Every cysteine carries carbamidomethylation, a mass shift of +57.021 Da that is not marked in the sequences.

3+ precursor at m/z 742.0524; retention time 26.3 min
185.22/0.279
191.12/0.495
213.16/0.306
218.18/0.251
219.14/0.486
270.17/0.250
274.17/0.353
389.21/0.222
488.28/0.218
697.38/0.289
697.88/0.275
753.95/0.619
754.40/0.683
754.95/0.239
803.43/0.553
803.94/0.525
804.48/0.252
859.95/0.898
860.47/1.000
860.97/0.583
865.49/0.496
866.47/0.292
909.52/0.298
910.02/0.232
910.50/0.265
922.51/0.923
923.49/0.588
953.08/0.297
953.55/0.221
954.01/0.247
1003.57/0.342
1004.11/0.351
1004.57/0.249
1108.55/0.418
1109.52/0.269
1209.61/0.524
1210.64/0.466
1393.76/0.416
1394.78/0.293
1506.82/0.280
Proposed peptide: FATSVLVINDGSSDKTEEIAK
Reliability: fairly high
PTMs: none
Calculated mass: 2223.1271 Da
Intensity explained: 37%
Bond coverage: 8 of 20
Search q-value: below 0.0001
Protein match: Glycosyl transferase family 2 (Nmar_0165, A9A1U0)
Protein positions: 40-60
Protein's organism: Nitrosopumilus maritimus
Order not fixed by the main ion series: F1-A2, N9-I19, A20-K21
Marked peaks: a2 191.12 | y2 218.18 | b2 219.14 | b4-H2O or y11^3 389.21 | b5-H2O 488.28 | y13^2 697.38 | y14^2 753.95 | y15^2 803.43 | y16^2 859.95 | y17^2 909.52 | y18^2 953.08 | y19^2 1003.57 | y13 1393.76 | y13 isotope 1394.78 | y14 1506.82

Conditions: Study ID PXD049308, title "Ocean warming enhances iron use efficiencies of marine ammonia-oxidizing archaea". The sample analysed here came from Nitrosopumilus maritimus SCM1. Enzymatic digestion was performed using trypsin. Instrument = Orbitrap Fusion. Expect fragment mass errors of up to 0.5 m/z.